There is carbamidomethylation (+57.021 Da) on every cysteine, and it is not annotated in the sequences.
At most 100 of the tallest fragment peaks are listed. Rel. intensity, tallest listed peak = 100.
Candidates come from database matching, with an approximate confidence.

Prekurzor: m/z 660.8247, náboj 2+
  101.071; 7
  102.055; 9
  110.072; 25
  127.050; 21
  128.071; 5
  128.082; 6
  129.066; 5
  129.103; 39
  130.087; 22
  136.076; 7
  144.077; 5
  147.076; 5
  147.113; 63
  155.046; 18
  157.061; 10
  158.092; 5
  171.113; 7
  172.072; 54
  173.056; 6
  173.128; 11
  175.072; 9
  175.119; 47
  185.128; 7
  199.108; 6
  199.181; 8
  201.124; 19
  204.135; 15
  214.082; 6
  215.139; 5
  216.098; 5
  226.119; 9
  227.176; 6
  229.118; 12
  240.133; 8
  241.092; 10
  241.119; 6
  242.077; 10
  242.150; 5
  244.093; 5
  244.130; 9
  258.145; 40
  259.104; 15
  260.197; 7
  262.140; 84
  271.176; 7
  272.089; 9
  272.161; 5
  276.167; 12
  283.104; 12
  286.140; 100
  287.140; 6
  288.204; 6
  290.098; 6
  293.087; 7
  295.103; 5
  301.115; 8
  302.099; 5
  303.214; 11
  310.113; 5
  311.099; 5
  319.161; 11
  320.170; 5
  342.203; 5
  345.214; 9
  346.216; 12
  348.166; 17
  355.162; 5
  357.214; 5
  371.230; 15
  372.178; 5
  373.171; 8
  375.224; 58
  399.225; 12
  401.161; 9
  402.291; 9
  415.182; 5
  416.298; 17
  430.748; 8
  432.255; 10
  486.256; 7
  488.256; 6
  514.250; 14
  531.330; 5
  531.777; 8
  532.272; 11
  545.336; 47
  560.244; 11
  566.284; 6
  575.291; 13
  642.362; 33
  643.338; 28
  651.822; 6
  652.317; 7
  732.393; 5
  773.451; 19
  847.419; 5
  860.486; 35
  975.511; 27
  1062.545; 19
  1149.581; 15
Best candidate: GNSSDSIDEIRK, 0.99
Formula: C52H89N17O23
Monoisotopic mass: 1319.6317 Da
Precursor mass error: +2.4 ppm
Matched intensity: 39%
Cleavages seen: 9 of 11
From protein: Dynamin-like GTPase OPA1, mitochondrial (eat-3, Q18965)
Neutral mass: 1319.635 Da
Explained peaks: 102.055 = imm E; 129.103 = y1-H2O; 130.087 = y1-NH3; 144.077 = a2; 147.113 = y1; 155.046 = b2-NH3; 172.072 = b2; 241.092 = b3-H2O; 242.077 = b3-NH3; 259.104 = b3; 272.089 = internal SSD-H2O; 290.098 = internal SSD; 303.214 = y2; 416.298 = y3; 430.748 = y7++; 488.256 = y8++; 531.777 = y9++; 545.336 = y4; 566.284 = y10-H2O++; 575.291 = y10++; 642.362 = y5-H2O; 643.338 = y5-NH3; 651.822 = precursor-H2O++; 652.317 = precursor-NH3++; 773.451 = y6; 860.486 = y7; 975.511 = y8; 1062.545 = y9; 1149.581 = y10

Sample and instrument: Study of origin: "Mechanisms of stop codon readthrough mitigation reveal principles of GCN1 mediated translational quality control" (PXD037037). The study's record names Caenorhabditis elegans and Homo sapiens. Cleaved with trypsin. Spectra from Q Exactive HF, fragmentation method HCD.